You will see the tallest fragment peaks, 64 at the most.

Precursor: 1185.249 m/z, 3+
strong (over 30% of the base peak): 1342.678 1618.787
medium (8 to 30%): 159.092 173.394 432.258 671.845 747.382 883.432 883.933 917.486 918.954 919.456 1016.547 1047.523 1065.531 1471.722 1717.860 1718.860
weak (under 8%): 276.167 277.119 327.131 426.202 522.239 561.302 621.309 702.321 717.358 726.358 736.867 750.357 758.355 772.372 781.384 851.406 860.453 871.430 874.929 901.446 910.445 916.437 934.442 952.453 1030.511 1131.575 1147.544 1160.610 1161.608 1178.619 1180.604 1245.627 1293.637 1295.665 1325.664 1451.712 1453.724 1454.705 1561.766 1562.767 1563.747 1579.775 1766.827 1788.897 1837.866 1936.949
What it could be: {"LFNM(ox)VETTILDGTQWAVFEPNDVGLWEGVTR": "99%"}
Share of listed intensity explained: 76%; Bonds covered: 24 of 30; Protein match: Phage tail sheath protein (FEAC_28460, A0A0D8FR14); Position in protein: 421-451; Measured neutral mass: 3552.725 Da; Order not fixed by the main ion series: L1-M4, G12-T13, G28-V29, T30-R31
Annotated peaks:
ion	m/z
y2	276.167
y4	432.258
y5	561.302
y6	747.382
y7	860.453
y8	917.486
y9	1016.547
y10	1131.575
y11	1245.627
y12	1342.678
y12++	671.845
y13	1471.722
y14	1618.787
y15	1717.860
y16	1788.897
b4	522.239
b5	621.309
b6	750.357
b7	851.406
b8	952.453
b9	1065.531
b10	1178.619
b11	1293.637
b13	1451.712
b14	1579.775
y12-NH3	1325.664
y13-H2O	1453.724
y13-NH3	1454.705
b8-H2O	934.442
b9-H2O	1047.523
b10-H2O	1160.610
b14-H2O	1561.766
int FE	277.119
int PND	327.131
int PNDV	426.202
immonium W	159.092
b10-H2O isotope	1161.608
b14-H2O isotope	1562.767
y15 isotope	1718.860

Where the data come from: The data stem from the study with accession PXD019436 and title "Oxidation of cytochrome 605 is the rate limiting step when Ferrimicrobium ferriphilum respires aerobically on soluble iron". Material from Ferrimicrobium acidiphilum DSM 19497 was analysed. The digestion used trypsin. Setup: Orbitrap Fusion, HCD.